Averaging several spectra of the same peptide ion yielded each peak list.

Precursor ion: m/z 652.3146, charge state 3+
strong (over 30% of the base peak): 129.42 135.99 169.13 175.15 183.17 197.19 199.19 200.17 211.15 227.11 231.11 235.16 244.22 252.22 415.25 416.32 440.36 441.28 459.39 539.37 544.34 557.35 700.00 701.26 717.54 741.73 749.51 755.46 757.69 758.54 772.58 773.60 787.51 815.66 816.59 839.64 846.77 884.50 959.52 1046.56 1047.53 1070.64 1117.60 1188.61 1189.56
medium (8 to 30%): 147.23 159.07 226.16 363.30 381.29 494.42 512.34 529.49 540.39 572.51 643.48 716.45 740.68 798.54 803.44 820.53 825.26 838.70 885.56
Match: QVN[+0.9840]DVPIAASGDGWYHPK
P(correct): 50%
Competing matches: Q[+0.9840]VNDVPIAASGDGWYHPK, 45%
Same sequence; the site is what is uncertain.
Protein match: Indole-3-acetaldehyde oxidase (AO1, O23887); Residues: 235-252; Protein's organism: Zea mays
Labelled peaks under the best match: y1+ (147.23) | imm(W) (159.07) | a2+ (200.17) | y2-H2O+ (226.16) | y2+ (244.22) | y3-H2O+ (363.30) | y3+ (381.29) | b5-H2O+ (539.37) | b5-H2O+ M+1 (540.39) | y4+ (544.34) | b5+ (557.35) | y13++ (700.00) | y14-H2O++ (740.68) | y14++ (749.51) | y6+ (787.51) | b8-H2O+ (820.53) | y8+ (959.52) | y9+ (1046.56) | y9+ M+1 (1047.53) | y10+ (1117.60) | y11+ (1188.61) | y11+ M+1 (1189.56)

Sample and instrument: The sample originates from Zea mays. Fragmentation was done with HCD. Fragment m/z values are accurate only to about 0.5.